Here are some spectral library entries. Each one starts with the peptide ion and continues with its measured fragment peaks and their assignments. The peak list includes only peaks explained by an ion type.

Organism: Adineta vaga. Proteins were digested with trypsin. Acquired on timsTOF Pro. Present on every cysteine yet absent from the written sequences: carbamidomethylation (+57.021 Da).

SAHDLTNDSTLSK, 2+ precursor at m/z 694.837
296.135: 2 b3
411.164: 4 b4
524.246: 2 b5
535.304: 2 y5
538.768: 2 y10-NH3^2+
625.289: 1 b6
650.338: 2 y6
651.318: 2 y12^2+
685.830: 4 precursor-H2O^2+
854.361: 2 b8
865.421: 5 y8
978.511: 4 y9
1024.437: 2 b10-H2O
1075.528: 3 y10-H2O
1093.539: 9 y10
1212.573: 3 y11-H2O
1230.596: 29 y11
1388.669: 100 precursor
ID confidence: firm, 99%

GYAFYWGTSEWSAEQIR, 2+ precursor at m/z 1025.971
292.130: 9 b3
439.198: 9 b4
545.305: 7 y4
574.265: 12 a5
602.265: 20 b5
616.346: 9 y5
703.378: 20 y6
760.344: 9 a6
788.339: 29 b6
845.358: 5 b7
889.454: 20 y7
928.400: 4 b8-H2O
1105.527: 10 y9
1162.485: 4 b10
1206.578: 3 y10
1263.598: 30 y11
1449.676: 17 y12
1612.738: 13 y13
1759.804: 8 y14
2050.933: 100 precursor
ID confidence: firm, 99%

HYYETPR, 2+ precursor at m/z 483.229
255.145: 7 y2-NH3
272.173: 4 y2
273.136: 16 a2
293.113: 3 int YE
299.140: 3 int YY-CO
301.130: 14 b2
327.135: 3 int YY
356.192: 3 y3-NH3
373.221: 8 y3
376.153: 2 int YET-H2O
394.162: 1 int YET
446.184: 6 b3-H2O
456.178: 3 int YYE
464.194: 2 b3
502.263: 13 y4
557.223: 3 int YYET
593.236: 4 b4
647.316: 5 y5-H2O
665.327: 90 y5
666.291: 2 a5
676.273: 3 b5-H2O
694.283: 4 b5
810.373: 5 y6-H2O
828.390: 100 y6
965.449: 15 precursor
ID confidence: firm, 99%